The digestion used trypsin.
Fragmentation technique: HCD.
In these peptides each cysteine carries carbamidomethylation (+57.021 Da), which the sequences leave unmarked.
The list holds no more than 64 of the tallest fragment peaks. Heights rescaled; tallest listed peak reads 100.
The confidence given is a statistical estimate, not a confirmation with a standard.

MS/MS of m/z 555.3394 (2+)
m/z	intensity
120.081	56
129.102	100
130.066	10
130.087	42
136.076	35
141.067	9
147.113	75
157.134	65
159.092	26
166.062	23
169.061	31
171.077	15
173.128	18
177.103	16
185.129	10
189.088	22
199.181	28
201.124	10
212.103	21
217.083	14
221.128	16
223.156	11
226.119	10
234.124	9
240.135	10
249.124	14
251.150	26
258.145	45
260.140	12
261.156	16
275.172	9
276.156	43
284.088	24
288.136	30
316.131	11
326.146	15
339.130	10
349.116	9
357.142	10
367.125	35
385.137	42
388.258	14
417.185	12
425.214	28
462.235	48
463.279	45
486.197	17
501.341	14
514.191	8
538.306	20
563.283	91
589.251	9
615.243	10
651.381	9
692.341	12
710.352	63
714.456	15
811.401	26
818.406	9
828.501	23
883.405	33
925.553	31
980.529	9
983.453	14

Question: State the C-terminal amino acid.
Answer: K = lysine.

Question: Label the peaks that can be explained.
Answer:
147.113	y1 +K
275.172	y2 +Q
388.258	y3 +I
501.341	y4 +I
714.456	y6 +NV
828.501	y7 +N
925.553	y8 +P
463.279	y8^2
185.129	b2 +AI
129.102	y1-H2O
130.087	y1-NH3
258.145	y2-NH3
157.134	a2
326.146	internal PNN
425.214	internal PNNV
651.381	internal PNNVII

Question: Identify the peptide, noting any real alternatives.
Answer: AIPNNVIIQK (high, 99%)